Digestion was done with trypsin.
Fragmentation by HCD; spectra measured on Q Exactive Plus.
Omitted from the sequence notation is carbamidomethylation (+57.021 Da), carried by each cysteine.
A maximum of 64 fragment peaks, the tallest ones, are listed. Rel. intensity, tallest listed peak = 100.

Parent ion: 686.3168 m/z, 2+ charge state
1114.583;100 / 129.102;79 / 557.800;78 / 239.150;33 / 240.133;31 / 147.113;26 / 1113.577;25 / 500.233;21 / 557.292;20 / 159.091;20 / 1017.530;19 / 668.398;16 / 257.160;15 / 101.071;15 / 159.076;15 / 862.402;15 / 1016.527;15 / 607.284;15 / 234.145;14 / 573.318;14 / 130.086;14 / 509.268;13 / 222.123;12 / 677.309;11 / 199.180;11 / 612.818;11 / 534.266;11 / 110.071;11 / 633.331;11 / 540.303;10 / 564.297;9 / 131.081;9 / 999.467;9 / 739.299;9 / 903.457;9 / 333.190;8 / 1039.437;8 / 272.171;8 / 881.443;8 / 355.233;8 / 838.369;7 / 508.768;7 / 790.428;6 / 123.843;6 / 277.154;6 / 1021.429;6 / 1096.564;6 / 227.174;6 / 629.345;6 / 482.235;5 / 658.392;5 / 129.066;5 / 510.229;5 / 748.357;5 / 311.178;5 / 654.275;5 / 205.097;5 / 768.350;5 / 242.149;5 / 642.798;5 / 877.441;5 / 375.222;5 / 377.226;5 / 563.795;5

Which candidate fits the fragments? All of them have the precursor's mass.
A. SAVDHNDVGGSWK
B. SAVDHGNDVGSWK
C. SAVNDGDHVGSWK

SAVDHNDVGGSWK (A).

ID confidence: very strong
Peak assignments:
ion	m/z
immonium H	110.071
y(1)-H2O	129.102
y(1)-NH3	130.086
a(2)	131.081
y(1)	147.113
b(2)	159.076
immonium W	159.091
b(3)-H2O	240.133
y(2)	333.190
a(5)	482.235
y(9)²⁺	500.233
b(5)	510.229
y(5)	534.266
y(11)²⁺	607.284
y(6)	633.331
y(12)²⁺	642.798
p-H2O²⁺	677.309
b(7)	739.299
y(7)	748.357
b(8)	838.369
y(8)	862.402
y(9)	999.467
b(11)-H2O	1021.429
b(11)	1039.437